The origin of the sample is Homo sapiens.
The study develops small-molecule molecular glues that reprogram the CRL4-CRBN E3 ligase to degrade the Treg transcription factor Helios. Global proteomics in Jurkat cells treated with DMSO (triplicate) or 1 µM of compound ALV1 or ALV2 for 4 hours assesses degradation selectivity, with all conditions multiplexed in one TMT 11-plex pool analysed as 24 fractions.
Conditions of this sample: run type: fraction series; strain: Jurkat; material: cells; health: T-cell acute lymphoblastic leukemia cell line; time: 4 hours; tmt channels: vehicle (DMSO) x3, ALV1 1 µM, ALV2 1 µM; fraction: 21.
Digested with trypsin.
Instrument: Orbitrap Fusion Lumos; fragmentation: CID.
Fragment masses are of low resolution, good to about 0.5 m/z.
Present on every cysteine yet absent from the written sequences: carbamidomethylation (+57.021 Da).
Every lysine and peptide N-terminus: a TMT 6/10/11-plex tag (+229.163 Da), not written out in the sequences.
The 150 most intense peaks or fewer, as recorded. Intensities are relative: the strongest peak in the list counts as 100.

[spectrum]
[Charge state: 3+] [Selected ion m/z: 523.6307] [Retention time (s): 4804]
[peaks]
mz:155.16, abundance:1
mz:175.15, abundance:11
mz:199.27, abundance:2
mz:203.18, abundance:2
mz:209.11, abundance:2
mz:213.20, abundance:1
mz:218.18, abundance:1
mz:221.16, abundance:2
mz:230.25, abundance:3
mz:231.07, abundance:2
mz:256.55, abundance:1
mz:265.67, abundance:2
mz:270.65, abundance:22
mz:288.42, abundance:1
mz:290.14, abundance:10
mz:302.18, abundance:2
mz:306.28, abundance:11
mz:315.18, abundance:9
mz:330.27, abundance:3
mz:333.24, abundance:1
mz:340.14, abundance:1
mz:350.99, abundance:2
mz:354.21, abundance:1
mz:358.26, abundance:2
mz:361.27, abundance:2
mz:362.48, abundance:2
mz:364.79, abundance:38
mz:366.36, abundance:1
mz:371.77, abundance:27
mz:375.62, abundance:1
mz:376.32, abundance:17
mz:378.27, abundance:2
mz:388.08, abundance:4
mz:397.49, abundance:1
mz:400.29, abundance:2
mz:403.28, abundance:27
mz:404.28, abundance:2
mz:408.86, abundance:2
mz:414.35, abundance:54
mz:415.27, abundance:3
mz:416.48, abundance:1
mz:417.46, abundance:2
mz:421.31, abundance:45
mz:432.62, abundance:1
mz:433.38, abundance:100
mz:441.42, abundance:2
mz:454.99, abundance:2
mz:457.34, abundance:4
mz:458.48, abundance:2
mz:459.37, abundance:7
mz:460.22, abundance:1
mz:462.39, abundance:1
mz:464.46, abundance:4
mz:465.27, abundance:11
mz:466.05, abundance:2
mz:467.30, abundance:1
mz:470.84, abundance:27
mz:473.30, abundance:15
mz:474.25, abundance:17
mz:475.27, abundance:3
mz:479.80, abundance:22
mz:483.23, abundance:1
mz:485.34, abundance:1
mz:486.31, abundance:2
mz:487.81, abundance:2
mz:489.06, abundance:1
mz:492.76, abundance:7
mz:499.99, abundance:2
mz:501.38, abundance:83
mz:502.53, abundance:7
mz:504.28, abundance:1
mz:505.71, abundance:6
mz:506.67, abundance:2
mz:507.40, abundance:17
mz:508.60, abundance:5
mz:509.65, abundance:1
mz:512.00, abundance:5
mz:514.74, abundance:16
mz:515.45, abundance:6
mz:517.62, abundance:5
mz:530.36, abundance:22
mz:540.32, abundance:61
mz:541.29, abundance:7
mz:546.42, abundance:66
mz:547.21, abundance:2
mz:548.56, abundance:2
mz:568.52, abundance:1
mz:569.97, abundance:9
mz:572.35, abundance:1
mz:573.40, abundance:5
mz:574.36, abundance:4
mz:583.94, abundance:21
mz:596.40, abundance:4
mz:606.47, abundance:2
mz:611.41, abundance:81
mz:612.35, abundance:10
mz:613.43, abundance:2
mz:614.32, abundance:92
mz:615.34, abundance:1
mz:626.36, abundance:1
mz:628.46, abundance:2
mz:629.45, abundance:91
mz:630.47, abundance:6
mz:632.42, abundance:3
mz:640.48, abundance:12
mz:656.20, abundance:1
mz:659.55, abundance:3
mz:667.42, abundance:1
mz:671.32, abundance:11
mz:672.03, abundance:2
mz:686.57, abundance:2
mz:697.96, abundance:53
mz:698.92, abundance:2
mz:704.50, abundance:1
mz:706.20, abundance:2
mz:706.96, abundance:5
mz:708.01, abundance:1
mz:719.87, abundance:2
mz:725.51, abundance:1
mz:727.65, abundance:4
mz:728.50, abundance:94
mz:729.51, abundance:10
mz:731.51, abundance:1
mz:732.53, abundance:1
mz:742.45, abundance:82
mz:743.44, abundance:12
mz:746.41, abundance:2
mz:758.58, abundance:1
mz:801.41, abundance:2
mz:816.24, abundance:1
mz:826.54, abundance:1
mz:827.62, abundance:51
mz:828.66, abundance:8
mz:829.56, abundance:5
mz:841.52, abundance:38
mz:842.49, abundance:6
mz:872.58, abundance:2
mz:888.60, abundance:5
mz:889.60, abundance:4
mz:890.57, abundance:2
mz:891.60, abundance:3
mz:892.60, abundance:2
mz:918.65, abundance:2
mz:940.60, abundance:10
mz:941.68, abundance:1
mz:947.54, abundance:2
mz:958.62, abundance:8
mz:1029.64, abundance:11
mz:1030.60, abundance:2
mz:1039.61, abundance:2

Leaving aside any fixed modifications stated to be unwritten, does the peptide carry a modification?
None.

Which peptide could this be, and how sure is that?
QTAVVVMAHLDR [confident, 99%]

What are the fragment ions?
| m/z | ion |
|---|---|
| 175.15 | y1 |
| 290.14 | y2 |
| 403.28 | y3 |
| 540.32 | y4 |
| 270.65 | y4(2+) |
| 611.41 | y5 |
| 306.28 | y5(2+) |
| 742.45 | y6 |
| 371.77 | y6(2+) |
| 841.52 | y7 |
| 421.31 | y7(2+) |
| 940.60 | y8 |
| 358.26 | b1 |
| 459.37 | b2 |
| 530.36 | b3 |
| 629.45 | b4 |
| 728.50 | b5 |
| 827.62 | b6 |
| 414.35 | b6(2+) |
| 958.62 | b7 |
| 479.80 | b7(2+) |
| 1029.64 | b8 |
| 515.45 | b8(2+) |
| 583.94 | b9(2+) |
| 640.48 | b10(2+) |
| 697.96 | b11(2+) |
| 441.42 | b2-H2O |
| 330.27 | a1 |
| 470.84 | y8(2+) or b7-H2O(2+) |
| 404.28 | y3 13C |
| 460.22 | b2 13C |
| 541.29 | y4 13C |
| 612.35 | y5 13C |
| 630.47 | b4 13C |
| 729.51 | b5 13C |
| 743.44 | y6 13C |
| 828.66 | b6 13C |
| 842.49 | y7 13C |
| 941.68 | y8 13C |
| 1030.60 | b8 13C |

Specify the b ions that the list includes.
b1, b2, b3, b4, b5, b6, b7, b8, b9, b10 and b11.

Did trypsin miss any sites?
None were missed.